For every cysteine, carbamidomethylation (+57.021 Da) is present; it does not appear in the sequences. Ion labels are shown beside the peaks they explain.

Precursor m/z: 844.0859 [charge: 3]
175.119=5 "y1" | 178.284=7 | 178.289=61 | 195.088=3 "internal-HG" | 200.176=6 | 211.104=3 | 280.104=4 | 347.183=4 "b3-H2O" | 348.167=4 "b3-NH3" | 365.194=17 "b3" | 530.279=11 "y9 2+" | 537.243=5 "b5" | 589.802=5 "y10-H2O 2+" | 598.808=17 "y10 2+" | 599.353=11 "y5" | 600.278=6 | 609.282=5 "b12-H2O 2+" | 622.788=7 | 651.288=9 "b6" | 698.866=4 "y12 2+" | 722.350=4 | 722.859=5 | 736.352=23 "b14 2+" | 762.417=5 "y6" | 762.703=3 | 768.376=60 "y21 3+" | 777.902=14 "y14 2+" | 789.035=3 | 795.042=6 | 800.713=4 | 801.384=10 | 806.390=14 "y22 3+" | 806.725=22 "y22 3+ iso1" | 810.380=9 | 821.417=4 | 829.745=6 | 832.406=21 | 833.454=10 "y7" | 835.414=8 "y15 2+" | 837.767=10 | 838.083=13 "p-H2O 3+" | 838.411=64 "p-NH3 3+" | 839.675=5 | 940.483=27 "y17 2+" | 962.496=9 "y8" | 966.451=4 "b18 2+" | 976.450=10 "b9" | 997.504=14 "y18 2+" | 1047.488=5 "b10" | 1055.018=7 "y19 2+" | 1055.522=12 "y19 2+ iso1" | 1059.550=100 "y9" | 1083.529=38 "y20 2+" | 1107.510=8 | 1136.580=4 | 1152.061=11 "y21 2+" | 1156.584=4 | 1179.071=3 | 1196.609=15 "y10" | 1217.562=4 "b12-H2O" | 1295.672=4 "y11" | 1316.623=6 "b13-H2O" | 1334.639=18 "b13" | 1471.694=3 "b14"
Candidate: INHGDNPLDASTVHPEAYPVVER
Certainty: secure
Chemical formula: C110H168N32O37; Precursor error: +4.4 ppm; Intensity explained: 76%; Bonds covered: 18 of 22; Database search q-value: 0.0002; Protein match: Protein YhgF (yhgF, P46837); Residues: 556-578; Species: Escherichia coli; Precursor neutral mass: 2529.236 Da; Order not fixed by the main ion series: P7-L8, P19-E22

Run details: Origin (species): Escherichia coli. Sample conditions: fraction: peptide SEC fraction 7. Proteolysis was carried out with trypsin. Fragmentation: HCD; instrument: Orbitrap Fusion Lumos.